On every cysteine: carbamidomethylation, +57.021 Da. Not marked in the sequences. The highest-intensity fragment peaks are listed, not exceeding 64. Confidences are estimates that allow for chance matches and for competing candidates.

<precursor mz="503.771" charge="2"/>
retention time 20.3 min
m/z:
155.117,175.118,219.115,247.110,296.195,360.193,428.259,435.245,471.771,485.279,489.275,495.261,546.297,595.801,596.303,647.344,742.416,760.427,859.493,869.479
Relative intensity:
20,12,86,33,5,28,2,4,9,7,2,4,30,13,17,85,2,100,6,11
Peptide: M[+15.9949]VLTGSVQR, 0.99
PTMs: oxidation on M1
Monoisotopic mass: 1005.5277 Da
Cleavages seen: 6 of 8
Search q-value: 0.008
Observed mass: 1005.527 Da
Order taken from the database: S6-Q8
Ions assigned: {"175.118": "y1 +R", "489.275": "y4 +SVQ", "546.297": "y5 +G", "647.344": "y6 +T", "760.427": "y7 +L", "859.493": "y8 +V", "247.110": "b2 +M[+15.9949]V", "360.193": "b3 +L", "742.416": "y7-H2O", "296.195": "b3-CH4SO", "219.115": "a2", "471.771": "p-CH4SO(2+)"}

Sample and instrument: Protease used: trypsin. The experiment used Q Exactive as its mass spectrometer.